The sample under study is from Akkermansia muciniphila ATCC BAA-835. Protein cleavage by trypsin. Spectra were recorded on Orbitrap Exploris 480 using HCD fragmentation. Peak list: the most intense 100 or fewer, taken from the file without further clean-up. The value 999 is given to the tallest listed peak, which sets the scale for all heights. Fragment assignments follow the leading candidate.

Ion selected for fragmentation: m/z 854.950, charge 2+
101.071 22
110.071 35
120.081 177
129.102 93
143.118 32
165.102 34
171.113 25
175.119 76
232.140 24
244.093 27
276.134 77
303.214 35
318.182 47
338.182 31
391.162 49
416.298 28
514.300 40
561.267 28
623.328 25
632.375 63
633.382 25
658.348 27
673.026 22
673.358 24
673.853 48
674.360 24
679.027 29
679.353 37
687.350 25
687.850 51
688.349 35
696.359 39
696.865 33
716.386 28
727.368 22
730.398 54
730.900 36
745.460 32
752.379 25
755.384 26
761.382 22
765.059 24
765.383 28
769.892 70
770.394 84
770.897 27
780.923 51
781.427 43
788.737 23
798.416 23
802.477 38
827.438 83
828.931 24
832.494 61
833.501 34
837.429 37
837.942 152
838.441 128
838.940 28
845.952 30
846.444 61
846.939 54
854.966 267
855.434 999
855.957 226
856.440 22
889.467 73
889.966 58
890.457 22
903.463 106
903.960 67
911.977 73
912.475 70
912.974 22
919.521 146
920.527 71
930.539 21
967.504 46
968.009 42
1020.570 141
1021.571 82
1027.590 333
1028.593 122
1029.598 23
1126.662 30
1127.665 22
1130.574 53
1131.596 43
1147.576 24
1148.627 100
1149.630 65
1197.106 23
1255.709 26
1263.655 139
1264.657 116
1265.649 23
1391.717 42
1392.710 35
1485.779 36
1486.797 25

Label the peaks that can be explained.
y1 175.119, y2 303.214, y3 416.298, y5 632.375, y6 745.460, y7 832.494, y8 919.521, y9 1020.570, y10 1148.627, y11 1263.655, y12 1391.717, y12++ 696.359, y13++ 769.892, b2 171.113, b3 318.182, b5 561.267, y10-NH3 1131.596, y11-H2O++ 623.328, y12-H2O++ 687.350, y12-NH3++ 687.850, y13-NH3++ 761.382, a2 143.118, int FQD 391.162, Imm-Q 101.071, Imm-F 120.081, y5 13C 633.382, y12-NH3++ 13C 688.349, y12++ 13C 696.865, y13++ 13C 770.394, y13++ 13C2 770.897, y7 13C 833.501, y8 13C 920.527, y9 13C 1021.571, y10 13C 1149.630, y11 13C 1264.657, y11 13C2 1265.649, y12 13C 1392.710

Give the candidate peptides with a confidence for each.
GLFQDQTSSLSEIKR
Confidence: 0.99

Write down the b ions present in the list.
b2, b3 and b5.

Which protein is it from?
Uncharacterized protein (Amuc_1272, B2URL2), residues 2 to 16.

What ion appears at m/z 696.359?
m/z 696.359, ion y12++, the last 12 residues (QDQTSSLSEIKR), charge 2+.

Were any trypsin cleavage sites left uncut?
The missed-cleavage count is 1, with no cut after K14.